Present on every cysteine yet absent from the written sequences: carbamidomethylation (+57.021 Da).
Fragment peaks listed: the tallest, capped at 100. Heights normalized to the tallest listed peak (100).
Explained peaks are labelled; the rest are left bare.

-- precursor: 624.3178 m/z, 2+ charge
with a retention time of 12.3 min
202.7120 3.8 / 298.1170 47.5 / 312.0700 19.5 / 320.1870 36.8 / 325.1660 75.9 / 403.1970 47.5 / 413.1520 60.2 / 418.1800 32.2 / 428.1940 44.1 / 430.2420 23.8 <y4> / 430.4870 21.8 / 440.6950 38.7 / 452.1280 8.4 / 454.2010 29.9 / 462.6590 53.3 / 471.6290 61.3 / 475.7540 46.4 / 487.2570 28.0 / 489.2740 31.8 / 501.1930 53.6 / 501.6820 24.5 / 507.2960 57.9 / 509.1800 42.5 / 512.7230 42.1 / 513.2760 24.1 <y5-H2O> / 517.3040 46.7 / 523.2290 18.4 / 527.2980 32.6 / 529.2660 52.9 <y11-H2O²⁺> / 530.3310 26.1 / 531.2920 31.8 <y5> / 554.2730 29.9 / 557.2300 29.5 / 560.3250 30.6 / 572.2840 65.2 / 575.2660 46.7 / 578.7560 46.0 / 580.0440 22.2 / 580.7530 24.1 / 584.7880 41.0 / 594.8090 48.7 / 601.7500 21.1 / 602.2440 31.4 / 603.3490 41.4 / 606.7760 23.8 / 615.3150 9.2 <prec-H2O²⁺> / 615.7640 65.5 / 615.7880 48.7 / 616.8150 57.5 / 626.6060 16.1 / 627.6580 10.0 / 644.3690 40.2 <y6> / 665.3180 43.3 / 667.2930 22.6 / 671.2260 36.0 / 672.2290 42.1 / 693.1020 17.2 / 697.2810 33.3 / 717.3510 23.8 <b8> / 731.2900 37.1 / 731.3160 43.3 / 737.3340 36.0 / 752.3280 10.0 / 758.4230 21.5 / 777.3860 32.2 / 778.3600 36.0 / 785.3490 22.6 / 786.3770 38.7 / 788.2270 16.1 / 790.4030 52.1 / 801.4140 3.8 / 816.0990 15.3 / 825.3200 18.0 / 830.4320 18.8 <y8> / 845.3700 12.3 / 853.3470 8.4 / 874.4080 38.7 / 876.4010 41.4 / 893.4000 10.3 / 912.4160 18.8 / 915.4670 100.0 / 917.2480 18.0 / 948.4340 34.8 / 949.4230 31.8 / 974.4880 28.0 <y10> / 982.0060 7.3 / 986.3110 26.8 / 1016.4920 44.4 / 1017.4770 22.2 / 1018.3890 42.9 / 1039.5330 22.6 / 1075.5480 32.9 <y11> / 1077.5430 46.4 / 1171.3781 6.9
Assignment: ATTGSGELTPGTR [90%]
Modified residues: none | Formula: C50H86N16O21 | Bonds covered: 6 of 12 | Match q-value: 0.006 | From protein: Mitochondrial carrier protein (CHLRE_03g202400v5, A0A2K3DZB9) | Species: Chlamydomonas reinhardtii | Measured neutral mass: 1246.621 Da | Order taken from the database: A1-T2, G4-S5, G6-E7, P10-R13

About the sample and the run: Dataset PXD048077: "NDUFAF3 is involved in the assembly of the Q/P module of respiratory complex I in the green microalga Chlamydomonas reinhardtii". Sample from Chlamydomonas reinhardtii. Purified mitochondria lysed in DDM/Triton buffer; FLAG or Protein G (anti-TYKY) immunoprecipitation; eluates reduced, alkylated, trypsin digested; nanoElute 2 on Aurora C18 column, 70 min gradient, TIMS-TOF Pro 2, DDA. The peptides come from proteins digested with trypsin. Spectra were acquired on Q Exactive.